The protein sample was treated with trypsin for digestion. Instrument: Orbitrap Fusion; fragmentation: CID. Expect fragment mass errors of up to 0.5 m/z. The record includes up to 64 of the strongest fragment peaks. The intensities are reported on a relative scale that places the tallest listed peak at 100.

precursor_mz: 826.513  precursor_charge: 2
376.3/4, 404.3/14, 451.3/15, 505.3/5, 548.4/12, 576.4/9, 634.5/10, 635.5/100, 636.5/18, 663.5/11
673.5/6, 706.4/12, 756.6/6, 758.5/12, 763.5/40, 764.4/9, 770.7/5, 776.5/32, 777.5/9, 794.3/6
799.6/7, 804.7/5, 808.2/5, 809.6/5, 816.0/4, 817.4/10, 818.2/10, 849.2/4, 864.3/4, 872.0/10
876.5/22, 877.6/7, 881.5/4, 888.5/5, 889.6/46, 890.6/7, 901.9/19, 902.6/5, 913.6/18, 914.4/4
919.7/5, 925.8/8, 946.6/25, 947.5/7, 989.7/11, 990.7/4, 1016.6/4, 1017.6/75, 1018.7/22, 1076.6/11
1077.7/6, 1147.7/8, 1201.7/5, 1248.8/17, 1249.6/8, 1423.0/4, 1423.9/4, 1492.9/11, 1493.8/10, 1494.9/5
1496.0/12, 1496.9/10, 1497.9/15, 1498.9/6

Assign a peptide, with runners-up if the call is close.
(+304.21)-VTASLLGAPSK(+304.21) (prob. 99%)

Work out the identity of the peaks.
376.3	a(1)
404.3	b(1)
451.3	y(1)
505.3	b(2)
548.4	a(3)
576.4	b(3)
635.5	y(3)
636.5	y(3) iso1
663.5	b(4)
706.4	y(4)
758.5	b(5)-H2O
763.5	y(5)
764.4	y(5) iso1
776.5	b(5)
777.5	b(5) iso1
817.4	p-H2O++
876.5	y(6)
877.6	y(6) iso1
889.6	b(6)
890.6	b(6) iso1
946.6	b(7)
947.5	b(7) iso1
989.7	y(7)
990.7	y(7) iso1
1017.6	b(8)
1018.7	b(8) iso1
1076.6	y(8)
1077.7	y(8) iso1
1147.7	y(9)
1201.7	b(10)
1248.8	y(10)
1249.6	y(10) iso1

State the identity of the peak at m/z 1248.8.
For m/z 1248.8, the assignment is y(10): the last 10 residues (TASLLGAPSK), charge 1+.